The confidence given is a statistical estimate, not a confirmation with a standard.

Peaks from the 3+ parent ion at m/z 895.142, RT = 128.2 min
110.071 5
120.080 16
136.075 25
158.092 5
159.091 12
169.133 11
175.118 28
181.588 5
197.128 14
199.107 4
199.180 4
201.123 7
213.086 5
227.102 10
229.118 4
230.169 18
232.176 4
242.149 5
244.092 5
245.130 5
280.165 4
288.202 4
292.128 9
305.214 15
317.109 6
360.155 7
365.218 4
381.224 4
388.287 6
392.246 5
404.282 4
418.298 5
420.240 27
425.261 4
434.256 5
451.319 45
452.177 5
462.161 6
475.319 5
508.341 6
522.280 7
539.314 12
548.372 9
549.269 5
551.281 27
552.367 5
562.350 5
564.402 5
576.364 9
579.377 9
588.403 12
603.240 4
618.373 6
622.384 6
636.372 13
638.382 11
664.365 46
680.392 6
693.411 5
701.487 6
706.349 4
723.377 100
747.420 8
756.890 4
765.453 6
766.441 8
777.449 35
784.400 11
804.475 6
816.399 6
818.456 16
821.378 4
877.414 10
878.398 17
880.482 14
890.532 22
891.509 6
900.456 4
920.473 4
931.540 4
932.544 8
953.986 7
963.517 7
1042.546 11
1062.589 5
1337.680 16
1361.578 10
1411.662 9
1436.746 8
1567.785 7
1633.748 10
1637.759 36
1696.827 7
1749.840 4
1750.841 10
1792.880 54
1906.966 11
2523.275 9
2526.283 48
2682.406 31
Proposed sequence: unknown
Neutral mass: 2682.404 Da

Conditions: Organism of origin: Mus musculus. Experimental condition: material: chondrocytes; extract: total protein (unenriched); fraction: 04. Proteolysis: trypsin. Acquisition instrument: Orbitrap Fusion Lumos.